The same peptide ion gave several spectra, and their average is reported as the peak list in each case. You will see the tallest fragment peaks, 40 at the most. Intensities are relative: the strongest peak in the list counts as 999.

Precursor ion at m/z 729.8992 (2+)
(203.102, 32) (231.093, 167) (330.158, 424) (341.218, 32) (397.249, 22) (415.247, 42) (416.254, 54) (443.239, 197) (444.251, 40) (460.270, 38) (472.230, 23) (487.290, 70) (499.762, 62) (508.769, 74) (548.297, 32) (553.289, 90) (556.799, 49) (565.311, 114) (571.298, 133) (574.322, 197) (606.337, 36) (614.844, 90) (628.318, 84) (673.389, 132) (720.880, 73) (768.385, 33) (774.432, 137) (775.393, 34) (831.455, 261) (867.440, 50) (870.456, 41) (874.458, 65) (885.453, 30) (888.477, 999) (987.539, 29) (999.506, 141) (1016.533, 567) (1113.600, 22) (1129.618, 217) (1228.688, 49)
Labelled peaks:
* 416.254 = y3 +QLR
* 487.290 = y4 +A
* 574.322 = y5 +S
* 673.389 = y6 +V
* 774.432 = y7 +T
* 831.455 = y8 +G
* 888.477 = y9 +G
* 1016.533 = y10 +Q
* 508.769 = y10^2
* 1129.618 = y11 +L
* 565.311 = y11^2
* 1228.688 = y12 +V
* 614.844 = y12^2
* 231.093 = b2 +TE
* 330.158 = b3 +V
* 443.239 = b4 +L
* 571.298 = b5 +Q
* 628.318 = b6 +G
* 885.453 = b9 +GTV
* 870.456 = y9-H2O
* 999.506 = y10-NH3
* 499.762 = y10-H2O^2
* 556.799 = y11-NH3^2
* 606.337 = y12-NH3^2
* 553.289 = b5-H2O
* 768.385 = b8-H2O
* 867.440 = b9-H2O
* 203.102 = a2
* 415.247 = a4
* 720.880 = precursor-H2O^2
* 341.218 = int VLQ
Best hit: TEVLQGGTVSAQLR (prob. 99%)
Molecular formula: C61H107N19O22
Theoretical neutral mass: 1457.7838 Da
Intensity explained: 94%

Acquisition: Species: Zea mays. The experiment used CID for fragmentation.